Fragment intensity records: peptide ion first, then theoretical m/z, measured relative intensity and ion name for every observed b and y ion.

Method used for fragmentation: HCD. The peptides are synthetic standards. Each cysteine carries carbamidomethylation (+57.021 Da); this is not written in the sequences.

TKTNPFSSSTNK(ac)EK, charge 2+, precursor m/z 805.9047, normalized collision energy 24
1. peak_mz: 147.113 | intensity: 60 | assignment: y1
2. peak_mz: 230.150 | intensity: 470 | assignment: b2
3. peak_mz: 276.155 | intensity: 50 | assignment: y2
4. peak_mz: 331.198 | intensity: 130 | assignment: b3
5. peak_mz: 445.241 | intensity: 430 | assignment: b4
6. peak_mz: 542.293 | intensity: 50 | assignment: b5
7. peak_mz: 560.304 | intensity: 50 | assignment: y4
8. peak_mz: 583.788 | intensity: 170 | assignment: y10 2+
9. peak_mz: 640.810 | intensity: 50 | assignment: y11 2+
10. peak_mz: 668.331 | intensity: 50 | assignment: b12 2+
11. peak_mz: 689.362 | intensity: 60 | assignment: b6
12. peak_mz: 691.333 | intensity: 50 | assignment: y12 2+
13. peak_mz: 732.852 | intensity: 50 | assignment: b13 2+
14. peak_mz: 748.384 | intensity: 80 | assignment: y6
15. peak_mz: 776.394 | intensity: 60 | assignment: b7
16. peak_mz: 835.416 | intensity: 160 | assignment: y7
17. peak_mz: 922.448 | intensity: 240 | assignment: y8
18. peak_mz: 1069.516 | intensity: 90 | assignment: y9
19. peak_mz: 1166.569 | intensity: 999 | assignment: y10
20. peak_mz: 1280.612 | intensity: 380 | assignment: y11
21. peak_mz: 1381.659 | intensity: 619 | assignment: y12

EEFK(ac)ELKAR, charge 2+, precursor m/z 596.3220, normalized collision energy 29
1. peak_mz: 175.119 | intensity: 180 | assignment: y1
2. peak_mz: 246.156 | intensity: 290 | assignment: y2
3. peak_mz: 259.092 | intensity: 320 | assignment: b2
4. peak_mz: 374.251 | intensity: 300 | assignment: y3
5. peak_mz: 393.745 | intensity: 220 | assignment: y6 2+
6. peak_mz: 406.161 | intensity: 10 | assignment: b3
7. peak_mz: 467.279 | intensity: 999 | assignment: y7 2+
8. peak_mz: 487.335 | intensity: 390 | assignment: y4
9. peak_mz: 531.801 | intensity: 190 | assignment: y8 2+
10. peak_mz: 576.266 | intensity: 40 | assignment: b4
11. peak_mz: 616.378 | intensity: 749 | assignment: y5
12. peak_mz: 705.309 | intensity: 40 | assignment: b5
13. peak_mz: 786.483 | intensity: 430 | assignment: y6
14. peak_mz: 818.393 | intensity: 10 | assignment: b6
15. peak_mz: 933.552 | intensity: 460 | assignment: y7
16. peak_mz: 1017.525 | intensity: 30 | assignment: b8
17. peak_mz: 1062.594 | intensity: 20 | assignment: y8

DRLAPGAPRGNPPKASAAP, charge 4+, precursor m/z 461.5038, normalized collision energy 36
1. peak_mz: 116.071 | intensity: 999 | assignment: y1
2. peak_mz: 187.108 | intensity: 60 | assignment: y2
3. peak_mz: 272.135 | intensity: 70 | assignment: b2
4. peak_mz: 385.219 | intensity: 30 | assignment: b3
5. peak_mz: 456.257 | intensity: 90 | assignment: b4
6. peak_mz: 496.275 | intensity: 80 | assignment: b10 2+
7. peak_mz: 500.279 | intensity: 40 | assignment: b15 3+
8. peak_mz: 544.309 | intensity: 40 | assignment: y6
9. peak_mz: 553.309 | intensity: 799 | assignment: b5
10. peak_mz: 601.823 | intensity: 80 | assignment: b12 2+
11. peak_mz: 610.331 | intensity: 80 | assignment: b6
12. peak_mz: 650.349 | intensity: 80 | assignment: b13 2+
13. peak_mz: 681.368 | intensity: 50 | assignment: b7
14. peak_mz: 714.397 | intensity: 110 | assignment: b14 2+
15. peak_mz: 749.916 | intensity: 90 | assignment: b15 2+

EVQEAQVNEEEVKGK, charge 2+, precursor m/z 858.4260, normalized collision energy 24
1. peak_mz: 147.113 | intensity: 40 | assignment: y1
2. peak_mz: 204.134 | intensity: 460 | assignment: y2
3. peak_mz: 229.118 | intensity: 90 | assignment: b2
4. peak_mz: 332.229 | intensity: 390 | assignment: y3
5. peak_mz: 357.177 | intensity: 280 | assignment: b3
6. peak_mz: 431.298 | intensity: 210 | assignment: y4
7. peak_mz: 486.219 | intensity: 270 | assignment: b4
8. peak_mz: 557.257 | intensity: 300 | assignment: b5
9. peak_mz: 560.340 | intensity: 110 | assignment: y5
10. peak_mz: 615.820 | intensity: 70 | assignment: y11 2+
11. peak_mz: 680.341 | intensity: 160 | assignment: y12 2+
12. peak_mz: 685.315 | intensity: 230 | assignment: b6
13. peak_mz: 689.383 | intensity: 140 | assignment: y6
14. peak_mz: 744.370 | intensity: 999 | assignment: y13 2+
15. peak_mz: 784.384 | intensity: 340 | assignment: b7
16. peak_mz: 785.373 | intensity: 80 | assignment: b14 2+
17. peak_mz: 793.905 | intensity: 160 | assignment: y14 2+
18. peak_mz: 818.425 | intensity: 130 | assignment: y7
19. peak_mz: 898.427 | intensity: 40 | assignment: b8
20. peak_mz: 932.468 | intensity: 749 | assignment: y8
21. peak_mz: 1027.469 | intensity: 60 | assignment: b9
22. peak_mz: 1031.537 | intensity: 619 | assignment: y9
23. peak_mz: 1156.512 | intensity: 60 | assignment: b10
24. peak_mz: 1159.595 | intensity: 639 | assignment: y10
25. peak_mz: 1230.632 | intensity: 569 | assignment: y11
26. peak_mz: 1285.554 | intensity: 100 | assignment: b11
27. peak_mz: 1359.675 | intensity: 420 | assignment: y12
28. peak_mz: 1384.623 | intensity: 140 | assignment: b12
29. peak_mz: 1487.734 | intensity: 90 | assignment: y13
30. peak_mz: 1512.718 | intensity: 30 | assignment: b13
31. peak_mz: 1569.739 | intensity: 30 | assignment: b14

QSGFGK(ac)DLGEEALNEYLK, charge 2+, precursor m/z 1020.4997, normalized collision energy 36
1. peak_mz: 147.113 | intensity: 599 | assignment: y1
2. peak_mz: 216.098 | intensity: 659 | assignment: b2
3. peak_mz: 260.197 | intensity: 639 | assignment: y2
4. peak_mz: 273.119 | intensity: 400 | assignment: b3
5. peak_mz: 420.188 | intensity: 80 | assignment: b4
6. peak_mz: 423.260 | intensity: 879 | assignment: y3
7. peak_mz: 477.209 | intensity: 420 | assignment: b5
8. peak_mz: 552.303 | intensity: 490 | assignment: y4
9. peak_mz: 631.288 | intensity: 120 | assignment: b12 2+
10. peak_mz: 647.315 | intensity: 110 | assignment: b6
11. peak_mz: 666.346 | intensity: 949 | assignment: y5
12. peak_mz: 779.430 | intensity: 480 | assignment: y6
13. peak_mz: 850.467 | intensity: 500 | assignment: y7
14. peak_mz: 875.426 | intensity: 50 | assignment: b8
15. peak_mz: 979.509 | intensity: 390 | assignment: y8
16. peak_mz: 1108.552 | intensity: 210 | assignment: y9
17. peak_mz: 1165.573 | intensity: 999 | assignment: y10
18. peak_mz: 1278.658 | intensity: 390 | assignment: y11
19. peak_mz: 1393.685 | intensity: 420 | assignment: y12
20. peak_mz: 1620.812 | intensity: 50 | assignment: y14

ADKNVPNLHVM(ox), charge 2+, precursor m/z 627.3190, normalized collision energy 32
1. peak_mz: 166.053 | intensity: 140 | assignment: y1
2. peak_mz: 187.071 | intensity: 20 | assignment: b2
3. peak_mz: 265.122 | intensity: 120 | assignment: y2
4. peak_mz: 315.166 | intensity: 90 | assignment: b3
5. peak_mz: 402.181 | intensity: 180 | assignment: y3
6. peak_mz: 429.209 | intensity: 270 | assignment: b4
7. peak_mz: 495.262 | intensity: 70 | assignment: b9 2+
8. peak_mz: 515.265 | intensity: 70 | assignment: y4
9. peak_mz: 528.278 | intensity: 220 | assignment: b5
10. peak_mz: 534.287 | intensity: 80 | assignment: y9 2+
11. peak_mz: 544.796 | intensity: 20 | assignment: b10 2+
12. peak_mz: 591.800 | intensity: 20 | assignment: y10 2+
13. peak_mz: 629.308 | intensity: 50 | assignment: y5
14. peak_mz: 726.360 | intensity: 999 | assignment: y6
15. peak_mz: 825.429 | intensity: 190 | assignment: y7
16. peak_mz: 852.457 | intensity: 70 | assignment: b8
17. peak_mz: 939.472 | intensity: 150 | assignment: y8
18. peak_mz: 989.516 | intensity: 30 | assignment: b9
19. peak_mz: 1067.567 | intensity: 20 | assignment: y9

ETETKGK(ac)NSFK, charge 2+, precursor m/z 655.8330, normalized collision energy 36
1. peak_mz: 147.113 | intensity: 310 | assignment: y1
2. peak_mz: 231.098 | intensity: 250 | assignment: b2
3. peak_mz: 294.181 | intensity: 180 | assignment: y2
4. peak_mz: 360.140 | intensity: 50 | assignment: b3
5. peak_mz: 381.213 | intensity: 160 | assignment: y3
6. peak_mz: 425.743 | intensity: 100 | assignment: y7 2+
7. peak_mz: 461.188 | intensity: 20 | assignment: b4
8. peak_mz: 476.267 | intensity: 210 | assignment: y8 2+
9. peak_mz: 495.256 | intensity: 180 | assignment: y4
10. peak_mz: 540.788 | intensity: 50 | assignment: y9 2+
11. peak_mz: 591.312 | intensity: 130 | assignment: y10 2+
12. peak_mz: 646.304 | intensity: 10 | assignment: b6
13. peak_mz: 665.362 | intensity: 110 | assignment: y5
14. peak_mz: 722.383 | intensity: 999 | assignment: y6
15. peak_mz: 816.410 | intensity: 30 | assignment: b7
16. peak_mz: 850.478 | intensity: 360 | assignment: y7
17. peak_mz: 930.453 | intensity: 20 | assignment: b8
18. peak_mz: 951.526 | intensity: 360 | assignment: y8
19. peak_mz: 1017.485 | intensity: 20 | assignment: b9
20. peak_mz: 1080.568 | intensity: 140 | assignment: y9
21. peak_mz: 1164.553 | intensity: 10 | assignment: b10

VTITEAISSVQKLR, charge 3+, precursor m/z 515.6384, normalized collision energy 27
1. peak_mz: 175.119 | intensity: 30 | assignment: y1
2. peak_mz: 201.123 | intensity: 250 | assignment: b2
3. peak_mz: 288.203 | intensity: 20 | assignment: y2
4. peak_mz: 409.248 | intensity: 40 | assignment: y7 2+
5. peak_mz: 416.298 | intensity: 20 | assignment: y3
6. peak_mz: 465.790 | intensity: 50 | assignment: y8 2+
7. peak_mz: 501.309 | intensity: 150 | assignment: y9 2+
8. peak_mz: 544.357 | intensity: 40 | assignment: y4
9. peak_mz: 565.830 | intensity: 250 | assignment: y10 2+
10. peak_mz: 616.354 | intensity: 899 | assignment: y11 2+
11. peak_mz: 643.425 | intensity: 20 | assignment: y5
12. peak_mz: 672.896 | intensity: 999 | assignment: y12 2+
13. peak_mz: 723.420 | intensity: 509 | assignment: y13 2+
14. peak_mz: 728.419 | intensity: 60 | assignment: b7
15. peak_mz: 730.457 | intensity: 60 | assignment: y6
16. peak_mz: 817.489 | intensity: 210 | assignment: y7
17. peak_mz: 930.573 | intensity: 60 | assignment: y8
18. peak_mz: 1001.610 | intensity: 50 | assignment: y9
19. peak_mz: 1130.653 | intensity: 20 | assignment: y10
20. peak_mz: 1231.700 | intensity: 20 | assignment: y11

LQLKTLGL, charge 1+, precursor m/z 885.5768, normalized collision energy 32
1. peak_mz: 242.150 | intensity: 999 | assignment: b2
2. peak_mz: 355.234 | intensity: 380 | assignment: b3
3. peak_mz: 403.255 | intensity: 40 | assignment: y4
4. peak_mz: 483.329 | intensity: 100 | assignment: b4
5. peak_mz: 531.350 | intensity: 280 | assignment: y5
6. peak_mz: 584.377 | intensity: 430 | assignment: b5
7. peak_mz: 644.434 | intensity: 180 | assignment: y6
8. peak_mz: 697.461 | intensity: 240 | assignment: b6
9. peak_mz: 754.482 | intensity: 120 | assignment: b7

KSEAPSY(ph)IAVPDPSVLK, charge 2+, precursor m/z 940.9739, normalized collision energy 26
1. peak_mz: 147.113 | intensity: 30 | assignment: y1
2. peak_mz: 216.134 | intensity: 20 | assignment: b2
3. peak_mz: 260.197 | intensity: 120 | assignment: y2
4. peak_mz: 345.177 | intensity: 50 | assignment: b3
5. peak_mz: 359.265 | intensity: 10 | assignment: y3
6. peak_mz: 416.214 | intensity: 190 | assignment: b4
7. peak_mz: 543.350 | intensity: 999 | assignment: y5
8. peak_mz: 733.371 | intensity: 120 | assignment: y13 2+
9. peak_mz: 755.430 | intensity: 589 | assignment: y7
10. peak_mz: 768.889 | intensity: 50 | assignment: y14 2+
11. peak_mz: 843.328 | intensity: 20 | assignment: b7
12. peak_mz: 854.498 | intensity: 90 | assignment: y8
13. peak_mz: 876.926 | intensity: 20 | assignment: y16 2+
14. peak_mz: 925.535 | intensity: 110 | assignment: y9
15. peak_mz: 956.412 | intensity: 100 | assignment: b8
16. peak_mz: 1027.450 | intensity: 100 | assignment: b9
17. peak_mz: 1038.619 | intensity: 40 | assignment: y10
18. peak_mz: 1126.518 | intensity: 699 | assignment: b10
19. peak_mz: 1338.598 | intensity: 599 | assignment: b12
20. peak_mz: 1465.734 | intensity: 210 | assignment: y13
21. peak_mz: 1536.771 | intensity: 80 | assignment: y14
22. peak_mz: 1621.751 | intensity: 20 | assignment: b15

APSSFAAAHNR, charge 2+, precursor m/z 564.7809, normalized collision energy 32
1. peak_mz: 169.097 | intensity: 290 | assignment: b2
2. peak_mz: 175.119 | intensity: 80 | assignment: y1
3. peak_mz: 256.129 | intensity: 130 | assignment: b3
4. peak_mz: 284.651 | intensity: 50 | assignment: y5 2+
5. peak_mz: 289.162 | intensity: 120 | assignment: y2
6. peak_mz: 320.170 | intensity: 60 | assignment: y6 2+
7. peak_mz: 343.161 | intensity: 90 | assignment: b4
8. peak_mz: 393.704 | intensity: 70 | assignment: y7 2+
9. peak_mz: 426.221 | intensity: 220 | assignment: y3
10. peak_mz: 437.220 | intensity: 190 | assignment: y8 2+
11. peak_mz: 480.736 | intensity: 190 | assignment: y9 2+
12. peak_mz: 490.230 | intensity: 90 | assignment: b5
13. peak_mz: 497.258 | intensity: 360 | assignment: y4
14. peak_mz: 529.262 | intensity: 939 | assignment: y10 2+
15. peak_mz: 561.267 | intensity: 70 | assignment: b6
16. peak_mz: 568.295 | intensity: 659 | assignment: y5
17. peak_mz: 632.304 | intensity: 50 | assignment: b7
18. peak_mz: 639.332 | intensity: 929 | assignment: y6
19. peak_mz: 786.401 | intensity: 529 | assignment: y7
20. peak_mz: 873.433 | intensity: 589 | assignment: y8
21. peak_mz: 960.465 | intensity: 999 | assignment: y9
22. peak_mz: 1057.517 | intensity: 70 | assignment: y10

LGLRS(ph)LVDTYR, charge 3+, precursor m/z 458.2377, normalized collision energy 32
1. peak_mz: 171.113 | intensity: 70 | assignment: b2
2. peak_mz: 175.119 | intensity: 200 | assignment: y1
3. peak_mz: 338.182 | intensity: 150 | assignment: y2
4. peak_mz: 439.230 | intensity: 569 | assignment: y3
5. peak_mz: 440.298 | intensity: 40 | assignment: b4
6. peak_mz: 554.257 | intensity: 999 | assignment: y4
7. peak_mz: 601.800 | intensity: 50 | assignment: y9 2+
8. peak_mz: 630.311 | intensity: 470 | assignment: y10 2+
9. peak_mz: 653.325 | intensity: 120 | assignment: y5
10. peak_mz: 766.409 | intensity: 40 | assignment: y6

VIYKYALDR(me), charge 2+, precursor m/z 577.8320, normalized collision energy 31
1. peak_mz: 189.135 | intensity: 200 | assignment: y1
2. peak_mz: 213.160 | intensity: 320 | assignment: b2
3. peak_mz: 304.162 | intensity: 30 | assignment: y2
4. peak_mz: 376.223 | intensity: 40 | assignment: b3
5. peak_mz: 390.224 | intensity: 210 | assignment: y6 2+
6. peak_mz: 417.246 | intensity: 70 | assignment: y3
7. peak_mz: 471.756 | intensity: 400 | assignment: y7 2+
8. peak_mz: 488.283 | intensity: 290 | assignment: y4
9. peak_mz: 504.318 | intensity: 20 | assignment: b4
10. peak_mz: 528.298 | intensity: 130 | assignment: y8 2+
11. peak_mz: 651.346 | intensity: 999 | assignment: y5
12. peak_mz: 667.381 | intensity: 40 | assignment: b5
13. peak_mz: 738.419 | intensity: 20 | assignment: b6
14. peak_mz: 779.441 | intensity: 400 | assignment: y6
15. peak_mz: 942.504 | intensity: 729 | assignment: y7
16. peak_mz: 966.529 | intensity: 10 | assignment: b8
17. peak_mz: 1055.588 | intensity: 30 | assignment: y8

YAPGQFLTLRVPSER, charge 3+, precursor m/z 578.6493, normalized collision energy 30
1. peak_mz: 175.119 | intensity: 43 | assignment: y1
2. peak_mz: 235.108 | intensity: 149 | assignment: b2
3. peak_mz: 479.277 | intensity: 43 | assignment: y8 2+
4. peak_mz: 488.246 | intensity: 21 | assignment: y4
5. peak_mz: 535.819 | intensity: 85 | assignment: y9 2+
6. peak_mz: 609.354 | intensity: 170 | assignment: y10 2+
7. peak_mz: 673.383 | intensity: 149 | assignment: y11 2+
8. peak_mz: 701.894 | intensity: 446 | assignment: y12 2+
9. peak_mz: 750.420 | intensity: 999 | assignment: y13 2+
10. peak_mz: 785.939 | intensity: 43 | assignment: y14 2+